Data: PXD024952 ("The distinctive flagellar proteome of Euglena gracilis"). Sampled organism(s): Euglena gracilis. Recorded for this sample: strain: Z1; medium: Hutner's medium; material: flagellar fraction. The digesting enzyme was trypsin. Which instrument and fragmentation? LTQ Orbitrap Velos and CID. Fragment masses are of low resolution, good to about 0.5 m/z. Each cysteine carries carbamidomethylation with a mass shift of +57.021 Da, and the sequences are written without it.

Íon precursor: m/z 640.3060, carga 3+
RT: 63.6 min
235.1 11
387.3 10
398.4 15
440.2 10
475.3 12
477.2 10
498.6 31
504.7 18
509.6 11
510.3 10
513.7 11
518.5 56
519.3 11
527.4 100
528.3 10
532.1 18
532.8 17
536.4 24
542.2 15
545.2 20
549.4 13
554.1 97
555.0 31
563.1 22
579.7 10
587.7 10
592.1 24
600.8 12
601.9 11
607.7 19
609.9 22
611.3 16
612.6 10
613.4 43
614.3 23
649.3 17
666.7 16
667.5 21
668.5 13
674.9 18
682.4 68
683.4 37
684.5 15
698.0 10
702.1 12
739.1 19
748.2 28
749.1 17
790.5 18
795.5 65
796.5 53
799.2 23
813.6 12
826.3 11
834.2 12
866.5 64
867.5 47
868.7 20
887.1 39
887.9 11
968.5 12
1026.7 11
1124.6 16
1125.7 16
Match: M[+15.9949]SATFIGNNTAIQEMFK
Confidence: fairly high
Other candidates: none close
Modified residues: oxidation on M1
Precursor mass error: -0.2 ppm
Cleavages seen: 6 of 16
Precursor neutral mass: 1917.896 Da
Peak assignments:
235.1 11 b2
387.3 10 ?
398.4 15 y6^2
440.2 10 ?
475.3 12 ?
477.2 10 ?
498.6 31 ?
504.7 18 ?
509.6 11 ?
510.3 10 ?
513.7 11 ?
518.5 56 b10-H2O^2
519.3 11 ?
527.4 100 b10^2
528.3 10 ?
532.1 18 ?
532.8 17 ?
536.4 24 ?
542.2 15 ?
545.2 20 ?
549.4 13 ?
554.1 97 ?
555.0 31 ?
563.1 22 b11^2
579.7 10 ?
587.7 10 ?
592.1 24 ?
600.8 12 ?
601.9 11 ?
607.7 19 ?
609.9 22 ?
611.3 16 ?
612.6 10 ?
613.4 43 ?
614.3 23 ?
649.3 17 b6-H2O
666.7 16 ?
667.5 21 b6
668.5 13 ?
674.9 18 ?
682.4 68 y5
683.4 37 y5 iso1
684.5 15 ?
698.0 10 ?
702.1 12 ?
739.1 19 b14-H2O^2
748.2 28 b14^2 or y13-H2O^2
749.1 17 ?
790.5 18 ?
795.5 65 y6
796.5 53 ?
799.2 23 ?
813.6 12 b15^2
826.3 11 ?
834.2 12 ?
866.5 64 y7
867.5 47 ?
868.7 20 ?
887.1 39 ?
887.9 11 ?
968.5 12 ?
1026.7 11 ?
1124.6 16 b11
1125.7 16 ?